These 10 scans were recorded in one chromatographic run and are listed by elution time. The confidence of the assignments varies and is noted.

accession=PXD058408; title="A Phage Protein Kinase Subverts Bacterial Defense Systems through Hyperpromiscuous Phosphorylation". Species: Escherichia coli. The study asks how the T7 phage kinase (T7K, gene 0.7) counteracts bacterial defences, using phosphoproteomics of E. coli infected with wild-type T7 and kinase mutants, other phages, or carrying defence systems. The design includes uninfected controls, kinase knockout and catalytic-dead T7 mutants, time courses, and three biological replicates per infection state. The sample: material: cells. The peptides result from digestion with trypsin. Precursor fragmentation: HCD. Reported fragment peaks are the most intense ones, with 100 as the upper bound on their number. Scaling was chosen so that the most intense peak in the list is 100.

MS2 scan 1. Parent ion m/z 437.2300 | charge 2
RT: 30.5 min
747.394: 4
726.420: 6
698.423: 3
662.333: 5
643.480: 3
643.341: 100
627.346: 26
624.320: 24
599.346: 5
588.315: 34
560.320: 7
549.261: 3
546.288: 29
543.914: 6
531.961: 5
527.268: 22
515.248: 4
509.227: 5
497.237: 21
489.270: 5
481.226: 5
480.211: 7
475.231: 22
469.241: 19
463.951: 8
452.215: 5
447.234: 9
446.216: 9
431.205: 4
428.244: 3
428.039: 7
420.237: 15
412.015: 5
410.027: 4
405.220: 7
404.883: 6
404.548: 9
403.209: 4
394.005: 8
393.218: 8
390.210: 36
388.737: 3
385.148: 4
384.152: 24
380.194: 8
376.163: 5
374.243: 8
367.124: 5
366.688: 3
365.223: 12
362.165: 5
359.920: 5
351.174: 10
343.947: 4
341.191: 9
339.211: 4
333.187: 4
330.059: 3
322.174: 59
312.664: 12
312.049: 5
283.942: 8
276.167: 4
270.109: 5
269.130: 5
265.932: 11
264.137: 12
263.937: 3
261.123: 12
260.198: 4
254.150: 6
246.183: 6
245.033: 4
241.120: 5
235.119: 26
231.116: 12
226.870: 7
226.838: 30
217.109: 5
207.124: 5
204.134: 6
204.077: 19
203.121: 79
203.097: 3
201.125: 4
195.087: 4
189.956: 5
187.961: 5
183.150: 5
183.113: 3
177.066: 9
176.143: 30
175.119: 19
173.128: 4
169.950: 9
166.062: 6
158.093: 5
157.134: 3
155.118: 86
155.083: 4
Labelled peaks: 203.121 a2; 231.116 b2; 260.198 y2; 270.109 internal PGD; 322.174 y6++; 374.243 y3; 384.152 internal PGDN; 489.270 y4; 497.237 internal PGDNI; 546.288 y5; 643.341 y6
Top candidate: VMPGDNIK - 0.98
PTMs: none | Elemental formula: C37H64N10O12S | Explained intensity: 29% | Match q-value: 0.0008 | Organism: Escherichia coli

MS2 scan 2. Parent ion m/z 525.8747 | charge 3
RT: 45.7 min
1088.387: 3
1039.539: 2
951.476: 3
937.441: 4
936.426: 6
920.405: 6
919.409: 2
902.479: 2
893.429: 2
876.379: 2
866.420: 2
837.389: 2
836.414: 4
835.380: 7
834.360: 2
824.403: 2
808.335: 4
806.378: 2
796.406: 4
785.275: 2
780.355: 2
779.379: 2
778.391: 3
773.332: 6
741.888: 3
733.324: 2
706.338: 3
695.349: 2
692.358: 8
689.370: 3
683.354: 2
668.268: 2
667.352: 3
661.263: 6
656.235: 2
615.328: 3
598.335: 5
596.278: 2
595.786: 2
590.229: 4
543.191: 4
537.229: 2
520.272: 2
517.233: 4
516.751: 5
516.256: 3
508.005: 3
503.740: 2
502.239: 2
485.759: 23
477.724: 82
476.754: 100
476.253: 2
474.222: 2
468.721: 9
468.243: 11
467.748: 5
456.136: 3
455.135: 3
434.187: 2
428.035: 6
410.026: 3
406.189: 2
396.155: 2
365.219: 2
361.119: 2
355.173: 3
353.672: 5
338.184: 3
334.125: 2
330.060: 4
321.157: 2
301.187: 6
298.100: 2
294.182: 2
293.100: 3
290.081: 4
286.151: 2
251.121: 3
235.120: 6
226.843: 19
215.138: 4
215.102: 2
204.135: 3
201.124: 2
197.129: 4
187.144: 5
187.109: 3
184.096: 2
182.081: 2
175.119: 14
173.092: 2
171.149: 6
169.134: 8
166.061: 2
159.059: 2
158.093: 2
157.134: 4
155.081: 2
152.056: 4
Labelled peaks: no ion series assigned
Top candidate: not identified

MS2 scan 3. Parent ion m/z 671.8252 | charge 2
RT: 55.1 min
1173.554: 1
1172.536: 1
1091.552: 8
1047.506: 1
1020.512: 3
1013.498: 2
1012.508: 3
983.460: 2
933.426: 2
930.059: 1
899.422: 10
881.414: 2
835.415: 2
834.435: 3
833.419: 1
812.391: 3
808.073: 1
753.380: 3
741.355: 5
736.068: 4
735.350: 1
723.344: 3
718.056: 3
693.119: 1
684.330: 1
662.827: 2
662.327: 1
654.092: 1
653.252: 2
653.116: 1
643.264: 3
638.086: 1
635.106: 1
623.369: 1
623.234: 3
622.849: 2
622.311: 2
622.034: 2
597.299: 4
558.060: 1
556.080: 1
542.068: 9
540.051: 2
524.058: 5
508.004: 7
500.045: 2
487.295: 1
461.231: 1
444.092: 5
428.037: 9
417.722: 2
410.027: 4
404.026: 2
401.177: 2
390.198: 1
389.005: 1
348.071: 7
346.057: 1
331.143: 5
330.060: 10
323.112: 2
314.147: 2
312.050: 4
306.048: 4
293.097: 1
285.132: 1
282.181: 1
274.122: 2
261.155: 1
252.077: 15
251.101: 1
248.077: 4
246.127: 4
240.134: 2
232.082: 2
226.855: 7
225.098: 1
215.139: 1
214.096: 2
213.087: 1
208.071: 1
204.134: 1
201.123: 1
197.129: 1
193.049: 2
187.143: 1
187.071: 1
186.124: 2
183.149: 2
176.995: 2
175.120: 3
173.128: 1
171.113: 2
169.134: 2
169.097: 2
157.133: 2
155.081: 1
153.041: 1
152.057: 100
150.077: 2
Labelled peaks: 171.113 b2; 314.147 y3; 331.143 b3; 401.177 y4; 597.299 y6; 662.827 parent-H2O++; 684.330 y7; 723.344 y8-H2O; 741.355 y8; 812.391 y9; 881.414 y10-H2O; 899.422 y10; 1012.508 y11; 1172.536 y12
Top candidate: GIC[Carbamidomethyl]LSAGSPVSHSA - 0.90
PTMs: carbamidomethylation on C3 | Elemental formula: C55H91N17O20S | Explained intensity: 13% | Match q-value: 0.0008 | Organism: Escherichia coli

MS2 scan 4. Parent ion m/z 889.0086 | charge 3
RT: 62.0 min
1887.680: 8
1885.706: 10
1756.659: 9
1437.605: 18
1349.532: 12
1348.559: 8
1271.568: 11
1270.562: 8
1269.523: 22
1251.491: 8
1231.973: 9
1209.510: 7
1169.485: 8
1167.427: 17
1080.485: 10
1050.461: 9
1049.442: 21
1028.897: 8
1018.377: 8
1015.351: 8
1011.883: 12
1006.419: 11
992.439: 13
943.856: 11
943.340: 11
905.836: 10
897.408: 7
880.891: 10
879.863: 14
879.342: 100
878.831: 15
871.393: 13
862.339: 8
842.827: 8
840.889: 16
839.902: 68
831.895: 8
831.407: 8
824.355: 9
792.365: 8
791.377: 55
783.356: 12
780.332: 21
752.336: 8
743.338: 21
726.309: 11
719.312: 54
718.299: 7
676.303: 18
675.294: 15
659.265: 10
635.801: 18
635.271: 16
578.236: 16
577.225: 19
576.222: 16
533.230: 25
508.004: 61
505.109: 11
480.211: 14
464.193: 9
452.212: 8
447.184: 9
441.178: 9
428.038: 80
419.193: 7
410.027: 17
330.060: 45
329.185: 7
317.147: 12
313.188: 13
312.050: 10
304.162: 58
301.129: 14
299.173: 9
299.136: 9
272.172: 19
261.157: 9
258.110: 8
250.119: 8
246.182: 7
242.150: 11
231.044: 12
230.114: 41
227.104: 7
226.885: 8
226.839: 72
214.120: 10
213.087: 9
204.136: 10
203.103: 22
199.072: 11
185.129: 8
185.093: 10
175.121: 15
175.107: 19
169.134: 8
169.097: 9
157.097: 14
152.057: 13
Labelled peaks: 175.107 a2; 175.121 y1; 185.093 b2-H2O; 203.103 b2; 258.110 y4-H2O++; 299.136 b3-H2O; 304.162 y2; 317.147 b3; 419.193 y3; 441.178 internal NYY; 452.212 a4; 464.193 internal YYH; 480.211 b4; 533.230 y4; 578.236 internal NYYH; 719.312 y5; 752.336 a6; 780.332 b6; 879.342 y6; 943.340 y13++; 992.439 y7; 1006.419 b8; 1011.883 y14++; 1049.442 y8; 1231.973 y17++; 1885.706 y13
Top candidate: TTNYYHPESDC[Glutathione]GIC[Carbamidomethyl]WNDER - 0.85
PTMs: glutathionylation on C11 and carbamidomethylation on C14 | Elemental formula: C109H153N31O42S3 | Explained intensity: 30% | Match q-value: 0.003 | Organism: Escherichia coli

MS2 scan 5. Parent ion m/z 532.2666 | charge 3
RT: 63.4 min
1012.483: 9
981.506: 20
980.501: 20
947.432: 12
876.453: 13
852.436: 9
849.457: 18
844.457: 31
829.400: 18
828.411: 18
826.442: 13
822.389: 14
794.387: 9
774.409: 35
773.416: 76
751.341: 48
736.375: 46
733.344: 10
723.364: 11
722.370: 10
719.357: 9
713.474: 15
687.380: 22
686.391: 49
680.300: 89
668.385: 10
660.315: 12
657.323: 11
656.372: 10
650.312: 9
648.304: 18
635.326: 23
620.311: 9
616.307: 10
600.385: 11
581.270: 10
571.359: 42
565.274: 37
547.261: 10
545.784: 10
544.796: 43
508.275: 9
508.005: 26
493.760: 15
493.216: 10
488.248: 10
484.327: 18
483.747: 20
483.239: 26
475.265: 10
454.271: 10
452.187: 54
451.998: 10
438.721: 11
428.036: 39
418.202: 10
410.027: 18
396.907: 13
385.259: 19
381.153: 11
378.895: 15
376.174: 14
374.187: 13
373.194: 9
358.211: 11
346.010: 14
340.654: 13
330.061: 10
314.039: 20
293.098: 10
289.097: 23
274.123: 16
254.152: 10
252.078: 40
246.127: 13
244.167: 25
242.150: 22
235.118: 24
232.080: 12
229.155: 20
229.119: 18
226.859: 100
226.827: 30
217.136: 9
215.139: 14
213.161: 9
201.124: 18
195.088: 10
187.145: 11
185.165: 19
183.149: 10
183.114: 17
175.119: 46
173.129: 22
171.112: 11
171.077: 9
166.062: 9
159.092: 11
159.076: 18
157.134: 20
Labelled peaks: 195.088 b2; 229.155 y2; 340.654 b7++; 376.174 b8++; 381.153 b4; 385.259 y3; 452.187 b5; 484.327 y4; 547.261 b6-H2O; 565.274 b6; 571.359 y5; 668.385 y6-H2O; 680.300 b7; 686.391 y6; 751.341 b8; 773.416 y7; 826.442 y8-H2O; 844.457 y8
Top candidate: HGDAALDAASDSVRPL - 0.99
PTMs: none | Elemental formula: C66H107N21O25 | Explained intensity: 28% | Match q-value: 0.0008 | Organism: Escherichia coli

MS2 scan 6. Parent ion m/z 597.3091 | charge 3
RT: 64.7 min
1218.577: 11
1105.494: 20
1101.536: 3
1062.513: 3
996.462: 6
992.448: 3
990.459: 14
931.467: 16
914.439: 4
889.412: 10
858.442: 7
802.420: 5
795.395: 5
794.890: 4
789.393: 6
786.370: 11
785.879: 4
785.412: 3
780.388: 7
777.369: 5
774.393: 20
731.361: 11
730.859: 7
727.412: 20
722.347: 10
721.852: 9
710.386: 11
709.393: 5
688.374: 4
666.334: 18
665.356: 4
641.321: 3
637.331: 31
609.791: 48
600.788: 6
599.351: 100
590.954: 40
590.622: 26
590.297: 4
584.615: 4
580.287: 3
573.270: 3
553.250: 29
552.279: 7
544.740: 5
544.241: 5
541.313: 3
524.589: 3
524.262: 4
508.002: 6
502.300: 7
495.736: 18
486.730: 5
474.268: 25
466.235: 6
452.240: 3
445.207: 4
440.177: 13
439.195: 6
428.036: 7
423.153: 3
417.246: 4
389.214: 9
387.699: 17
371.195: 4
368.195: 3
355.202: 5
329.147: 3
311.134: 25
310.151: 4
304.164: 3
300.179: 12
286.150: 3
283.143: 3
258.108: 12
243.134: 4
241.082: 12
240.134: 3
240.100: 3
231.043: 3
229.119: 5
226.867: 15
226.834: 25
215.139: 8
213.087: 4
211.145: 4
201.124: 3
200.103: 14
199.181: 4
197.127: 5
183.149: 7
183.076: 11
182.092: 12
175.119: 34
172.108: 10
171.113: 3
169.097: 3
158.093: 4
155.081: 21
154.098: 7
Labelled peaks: 158.093 y1-NH3; 175.119 y1; 300.179 y5++; 355.202 y6-H2O++; 389.214 y3; 466.235 b9++; 502.300 y4; 541.313 b6; 599.351 y5; 688.374 b7; 709.393 y6-H2O; 710.386 y6-NH3; 727.412 y6; 802.420 b8; 858.442 y7; 914.439 b9-NH3; 931.467 b9; 1062.513 b10; 1101.536 y9
Top candidate: AAAQKAFNEMQPIVDR isolated at M+1 - 0.99
PTMs: none | Elemental formula: C77H125N23O24S | Explained intensity: 25% | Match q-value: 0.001 | Organism: Escherichia coli

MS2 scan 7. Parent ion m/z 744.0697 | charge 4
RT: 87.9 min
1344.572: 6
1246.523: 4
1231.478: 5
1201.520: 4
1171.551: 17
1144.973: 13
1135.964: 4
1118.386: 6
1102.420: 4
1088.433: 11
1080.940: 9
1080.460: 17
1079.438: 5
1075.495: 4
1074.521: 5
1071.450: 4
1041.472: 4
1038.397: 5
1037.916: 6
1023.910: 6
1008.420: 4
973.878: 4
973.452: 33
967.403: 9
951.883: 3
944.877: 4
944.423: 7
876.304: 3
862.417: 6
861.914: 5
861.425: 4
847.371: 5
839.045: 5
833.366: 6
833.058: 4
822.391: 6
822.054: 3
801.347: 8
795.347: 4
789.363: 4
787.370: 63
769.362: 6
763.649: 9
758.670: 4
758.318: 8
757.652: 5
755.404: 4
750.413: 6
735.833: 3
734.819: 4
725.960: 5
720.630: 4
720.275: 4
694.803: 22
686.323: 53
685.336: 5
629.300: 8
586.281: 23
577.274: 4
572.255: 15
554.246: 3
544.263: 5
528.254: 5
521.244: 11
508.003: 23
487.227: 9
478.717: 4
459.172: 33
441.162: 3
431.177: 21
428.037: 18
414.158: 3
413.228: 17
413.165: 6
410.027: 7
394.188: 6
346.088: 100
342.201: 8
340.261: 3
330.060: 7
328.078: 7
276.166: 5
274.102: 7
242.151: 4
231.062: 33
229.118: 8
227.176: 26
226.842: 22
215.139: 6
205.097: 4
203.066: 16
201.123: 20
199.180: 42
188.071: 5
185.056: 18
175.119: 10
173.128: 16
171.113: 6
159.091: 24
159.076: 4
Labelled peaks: 159.076 internal TG; 159.091 Imm-W; 175.119 y1; 199.180 internal IL-CO; 201.123 internal DI-CO; 203.066 a2; 215.139 internal LT; 227.176 internal IL; 229.118 internal DI; 231.062 b2; 274.102 internal GTD; 276.166 y2; 328.078 b3-H2O; 340.261 internal ILI; 342.201 internal DIL; 346.088 b3; 394.188 y7++; 413.228 y3; 431.177 a4; 441.162 b4-H2O; 459.172 b4; 478.717 y8-NH3++; 487.227 y8++; 528.254 y4; 544.263 a5; 554.246 b5-H2O; 572.255 b5; 577.274 y10-H2O++; 586.281 y10++; 629.300 y5; 685.336 b6; 686.323 y6; 725.960 y17+++; 763.649 y18+++; 769.362 y7-H2O; 787.370 y7; 801.347 y19+++; 839.045 y20+++; 944.877 y14++; 973.452 y8; 1037.916 y16++; 1079.438 y17-H2O++; 1088.433 y17++; 1135.964 y18-H2O++; 1144.973 y18++; 1171.551 y10; 1201.520 y19++
Top candidate: DDDILILTADHGC[Glutathione]DPTWTGTDHTR - 0.85
PTMs: glutathionylation on C13 | Elemental formula: C122H185N35O48S2 | Explained intensity: 66% | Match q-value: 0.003 | Organism: Escherichia coli

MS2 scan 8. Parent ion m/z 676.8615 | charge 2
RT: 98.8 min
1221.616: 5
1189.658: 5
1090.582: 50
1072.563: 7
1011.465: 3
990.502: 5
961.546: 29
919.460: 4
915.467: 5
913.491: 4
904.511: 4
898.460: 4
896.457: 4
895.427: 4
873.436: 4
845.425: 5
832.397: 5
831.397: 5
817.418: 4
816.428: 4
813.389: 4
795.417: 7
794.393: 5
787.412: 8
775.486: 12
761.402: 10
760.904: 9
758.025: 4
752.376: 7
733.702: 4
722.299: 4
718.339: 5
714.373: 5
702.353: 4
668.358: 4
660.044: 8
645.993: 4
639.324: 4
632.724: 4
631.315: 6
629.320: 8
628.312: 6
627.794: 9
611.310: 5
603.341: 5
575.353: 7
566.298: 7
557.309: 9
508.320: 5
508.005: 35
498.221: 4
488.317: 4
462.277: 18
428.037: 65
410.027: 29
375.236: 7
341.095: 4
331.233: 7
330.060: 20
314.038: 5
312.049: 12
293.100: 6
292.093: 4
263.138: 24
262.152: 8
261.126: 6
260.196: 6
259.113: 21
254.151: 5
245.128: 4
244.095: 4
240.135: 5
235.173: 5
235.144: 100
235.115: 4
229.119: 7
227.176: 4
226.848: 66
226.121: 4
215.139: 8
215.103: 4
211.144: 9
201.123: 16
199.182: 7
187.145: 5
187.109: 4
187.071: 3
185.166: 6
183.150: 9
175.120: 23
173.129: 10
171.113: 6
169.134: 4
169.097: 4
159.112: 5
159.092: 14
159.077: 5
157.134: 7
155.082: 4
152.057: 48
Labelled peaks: 235.144 a2; 245.128 b2-H2O; 260.196 y2; 263.138 b2; 331.233 y3; 462.277 y4; 575.353 y5; 668.358 parent-NH3++; 775.486 y7; 873.436 b8-H2O; 904.511 y8; 961.546 y9; 1072.563 y10-H2O; 1090.582 y10; 1189.658 y11
Top candidate: YVEGESLIMALK - 0.99
PTMs: none | Elemental formula: C61H101N13O19S | Explained intensity: 27% | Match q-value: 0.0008 | Organism: Escherichia coli

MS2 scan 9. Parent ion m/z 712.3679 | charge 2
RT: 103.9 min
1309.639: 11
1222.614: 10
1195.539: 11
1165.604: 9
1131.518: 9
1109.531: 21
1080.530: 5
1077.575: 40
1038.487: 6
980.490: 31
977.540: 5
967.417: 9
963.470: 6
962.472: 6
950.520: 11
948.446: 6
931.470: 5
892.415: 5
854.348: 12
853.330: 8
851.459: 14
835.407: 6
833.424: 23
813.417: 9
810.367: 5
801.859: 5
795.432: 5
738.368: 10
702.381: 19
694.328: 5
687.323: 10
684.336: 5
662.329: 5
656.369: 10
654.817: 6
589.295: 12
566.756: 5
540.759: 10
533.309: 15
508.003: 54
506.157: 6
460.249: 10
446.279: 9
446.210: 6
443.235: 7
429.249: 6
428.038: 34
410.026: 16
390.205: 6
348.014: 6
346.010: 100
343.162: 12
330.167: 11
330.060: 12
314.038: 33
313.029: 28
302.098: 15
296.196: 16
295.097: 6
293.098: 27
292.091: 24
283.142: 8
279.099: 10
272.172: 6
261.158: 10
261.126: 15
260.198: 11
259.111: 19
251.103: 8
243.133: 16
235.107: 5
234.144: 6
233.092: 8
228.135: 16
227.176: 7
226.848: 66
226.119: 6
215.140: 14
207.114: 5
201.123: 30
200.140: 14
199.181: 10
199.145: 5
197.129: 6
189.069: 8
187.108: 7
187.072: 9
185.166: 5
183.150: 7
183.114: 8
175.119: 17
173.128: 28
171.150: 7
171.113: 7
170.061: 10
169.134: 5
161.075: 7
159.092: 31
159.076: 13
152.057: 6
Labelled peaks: 173.128 a2; 183.114 b2-H2O; 201.123 b2; 261.158 y2; 296.196 b3-H2O; 460.249 y4; 589.295 y5; 702.381 y6; 833.424 y7; 962.472 y8-H2O; 963.470 b8; 980.490 y8; 1109.531 y9; 1222.614 y10; 1309.639 y11
Top candidate: ISLEFMLEQANK isolated at M+1 - 0.99
PTMs: none | Elemental formula: C63H103N15O20S | Explained intensity: 18% | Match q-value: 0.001

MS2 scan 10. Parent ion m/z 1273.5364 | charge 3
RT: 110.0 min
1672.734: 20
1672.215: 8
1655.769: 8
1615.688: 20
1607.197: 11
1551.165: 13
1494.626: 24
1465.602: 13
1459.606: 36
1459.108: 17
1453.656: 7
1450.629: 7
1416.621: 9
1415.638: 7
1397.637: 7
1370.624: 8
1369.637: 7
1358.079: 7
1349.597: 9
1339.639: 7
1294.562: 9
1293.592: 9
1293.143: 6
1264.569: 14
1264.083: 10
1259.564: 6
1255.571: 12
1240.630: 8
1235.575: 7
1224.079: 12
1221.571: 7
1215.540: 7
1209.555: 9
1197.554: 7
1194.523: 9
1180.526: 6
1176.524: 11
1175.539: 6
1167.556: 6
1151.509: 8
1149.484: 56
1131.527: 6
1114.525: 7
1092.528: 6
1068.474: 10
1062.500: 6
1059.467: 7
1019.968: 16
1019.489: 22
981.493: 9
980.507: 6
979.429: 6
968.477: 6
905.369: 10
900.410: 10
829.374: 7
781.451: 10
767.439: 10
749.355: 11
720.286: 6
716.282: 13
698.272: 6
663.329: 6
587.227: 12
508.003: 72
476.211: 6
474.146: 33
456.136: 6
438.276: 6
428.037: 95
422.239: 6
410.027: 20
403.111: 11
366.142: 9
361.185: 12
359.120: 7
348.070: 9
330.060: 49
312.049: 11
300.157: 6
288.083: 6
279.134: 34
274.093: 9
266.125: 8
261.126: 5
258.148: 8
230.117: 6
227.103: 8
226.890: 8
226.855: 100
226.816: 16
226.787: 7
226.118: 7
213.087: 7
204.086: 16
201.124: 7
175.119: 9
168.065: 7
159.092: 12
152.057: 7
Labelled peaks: 175.119 y1; 288.083 b3; 300.157 internal DAI; 359.120 internal GDDA; 361.185 y3; 403.111 b4; 456.136 b5-H2O; 474.146 b5; 476.211 y4; 587.227 b6; 698.272 b7-H2O; 716.282 b7; 720.286 y6; 829.374 b8; 900.410 b9; 905.369 y8; 1149.484 y10; 1176.524 b21++; 1358.079 y23++; 1459.108 y25++; 1459.606 b14; 1465.602 y13; 1494.626 y26++; 1551.165 y27++; 1607.197 y28-NH3++; 1615.688 y28++; 1672.215 y29++
Top candidate: DGDDAIELASDEVETERDLYDNSDPFGQEDDEGR isolated at M+2 - 0.90
PTMs: none | Elemental formula: C155H230N42O71 | Explained intensity: 28% | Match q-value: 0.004